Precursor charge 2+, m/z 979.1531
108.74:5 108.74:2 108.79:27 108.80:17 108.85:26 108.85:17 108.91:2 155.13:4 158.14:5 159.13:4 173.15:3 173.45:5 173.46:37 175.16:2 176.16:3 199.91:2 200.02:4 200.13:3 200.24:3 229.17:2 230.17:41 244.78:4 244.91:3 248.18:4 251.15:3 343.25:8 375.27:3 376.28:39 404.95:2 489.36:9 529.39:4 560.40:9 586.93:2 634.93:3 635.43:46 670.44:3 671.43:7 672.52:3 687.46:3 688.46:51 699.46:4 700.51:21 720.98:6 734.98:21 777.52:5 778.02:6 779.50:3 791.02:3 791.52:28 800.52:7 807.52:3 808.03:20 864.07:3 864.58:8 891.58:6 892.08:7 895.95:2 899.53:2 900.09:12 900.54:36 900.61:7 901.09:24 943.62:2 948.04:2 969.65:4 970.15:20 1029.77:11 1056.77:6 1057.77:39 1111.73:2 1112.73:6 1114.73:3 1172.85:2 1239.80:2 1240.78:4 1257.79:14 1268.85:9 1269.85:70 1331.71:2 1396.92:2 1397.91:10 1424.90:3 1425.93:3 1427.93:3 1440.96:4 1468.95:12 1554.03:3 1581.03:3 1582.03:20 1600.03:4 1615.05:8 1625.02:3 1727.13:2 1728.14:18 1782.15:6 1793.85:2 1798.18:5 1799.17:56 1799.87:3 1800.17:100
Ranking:
- [TMT6plex]-LK[TMT6plex]K[TMT6plex]PDQAIK[TMT6plex] | 0.99
Calculated mass: 1956.2907 Da; Mass error: +0.5 ppm; Intensity explained: 50%; Cleavages seen: 7 of 8; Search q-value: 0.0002; Order not fixed by the main ion series: P4-D5
Ion assignments:
376.28: y1+
489.36: y2+
560.40: y3+
688.46: y4+
900.54: y6+
1257.79: y7+
1615.05: y8+
808.03: y8++
343.25: b1+
700.51: b2+
1057.77: b3+
1269.85: b5+
635.43: b5++
1397.91: b6+
699.46: b6++
1468.95: b7+
734.98: b7++
1582.03: b8+
791.52: b8++
670.44: y4-H2O+
671.43: y4-NH3+
1240.78: y7-NH3+
672.52: a2+
1029.77: a3+
1440.96: a7+
1554.03: a8+
970.15: p-H2O++
230.17: tag ion

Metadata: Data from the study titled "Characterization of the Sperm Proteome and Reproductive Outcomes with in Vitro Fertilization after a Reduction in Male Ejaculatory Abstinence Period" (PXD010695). Sample organism: Homo sapiens. Enzyme: trypsin. Setup: Orbitrap Fusion, HCD.